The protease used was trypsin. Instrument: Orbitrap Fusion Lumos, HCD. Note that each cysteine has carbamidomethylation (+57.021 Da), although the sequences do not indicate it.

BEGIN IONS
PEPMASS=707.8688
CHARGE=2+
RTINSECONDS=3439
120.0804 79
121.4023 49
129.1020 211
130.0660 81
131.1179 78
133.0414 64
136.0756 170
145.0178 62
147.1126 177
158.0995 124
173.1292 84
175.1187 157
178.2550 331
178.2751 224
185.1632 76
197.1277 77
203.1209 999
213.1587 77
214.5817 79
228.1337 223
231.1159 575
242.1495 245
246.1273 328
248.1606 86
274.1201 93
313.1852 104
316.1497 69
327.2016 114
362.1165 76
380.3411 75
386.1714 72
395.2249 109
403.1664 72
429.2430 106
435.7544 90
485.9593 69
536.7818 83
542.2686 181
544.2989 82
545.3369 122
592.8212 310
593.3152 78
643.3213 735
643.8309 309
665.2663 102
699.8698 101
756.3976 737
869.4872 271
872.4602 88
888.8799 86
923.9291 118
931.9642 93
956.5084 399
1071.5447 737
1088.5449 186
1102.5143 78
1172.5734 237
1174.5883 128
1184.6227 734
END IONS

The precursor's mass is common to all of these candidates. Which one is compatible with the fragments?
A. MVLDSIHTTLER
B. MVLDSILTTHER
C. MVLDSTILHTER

Option B, MVLDSILTTHER. In terms of matched b and y ions, the counts are 8 for A, 10 for B and 8 for C.

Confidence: 99%
Matched peaks: 175.1187 = y_1 | 542.2686 = y_4 | 643.3213 = y_5 | 756.3976 = y_6 | 869.4872 = y_7 | 956.5084 = y_8 | 1071.5447 = y_9 | 1184.6227 = y_10 | 592.8212 = y_10++ | 231.1159 = b_2 | 203.1209 = a_2 | 185.1632 = int VL-CO | 213.1587 = int VL | 316.1497 = int LDS